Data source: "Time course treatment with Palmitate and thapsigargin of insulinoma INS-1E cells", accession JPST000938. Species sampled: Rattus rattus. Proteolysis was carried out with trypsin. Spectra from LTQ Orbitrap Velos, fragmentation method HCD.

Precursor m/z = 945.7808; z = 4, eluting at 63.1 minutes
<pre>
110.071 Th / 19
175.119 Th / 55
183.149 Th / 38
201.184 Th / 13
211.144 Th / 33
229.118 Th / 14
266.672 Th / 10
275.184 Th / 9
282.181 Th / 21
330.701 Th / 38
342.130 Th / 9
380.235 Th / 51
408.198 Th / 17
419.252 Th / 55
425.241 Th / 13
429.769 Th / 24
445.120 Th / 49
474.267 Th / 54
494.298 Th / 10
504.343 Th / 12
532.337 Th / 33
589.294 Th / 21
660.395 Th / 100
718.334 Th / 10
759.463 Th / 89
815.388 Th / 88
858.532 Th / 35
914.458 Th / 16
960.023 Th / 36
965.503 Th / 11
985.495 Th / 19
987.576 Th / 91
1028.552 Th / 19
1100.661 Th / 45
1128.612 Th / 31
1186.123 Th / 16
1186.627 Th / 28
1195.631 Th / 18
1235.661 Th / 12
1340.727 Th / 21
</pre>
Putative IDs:
  [iTRAQ8plex]-NIQVVELPIVDSLHPRPPYLPLAVPEDLADR, 99%
Mods: an iTRAQ 8-plex tag on the N-terminus
Molecular formula: C166[13C]7H279N44[15N]O49
Theoretical neutral mass: 3779.0928 Da
Intensity explained: 83%
Cleavages seen: 20 of 30
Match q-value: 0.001
Neutral mass: 3779.094 Da
Labelled peaks: imm. H = 110.07, y1 = 175.12, int. LP-CO = 183.15, int. LP = 211.14, int. VE = 229.12, int. PLA = 282.18, int. PED = 342.13, y7^2 = 408.20, b1 = 419.25, int. PIVD = 425.24, y4 = 474.27, a2 = 504.34, b2 = 532.34, y5 = 589.29, b3 = 660.40, y6 = 718.33, b4 = 759.46, y7 = 815.39, b5 = 858.53, y8 = 914.46, y17^2 = 960.02, y9 = 985.50, b6 = 987.58, y18^2 = 1028.55, b7 = 1100.66, y20^2 = 1128.61, y21^2 = 1186.12, y21^2 isotope = 1186.63, y11 = 1195.63, y22^2 = 1235.66, y24^2 = 1340.73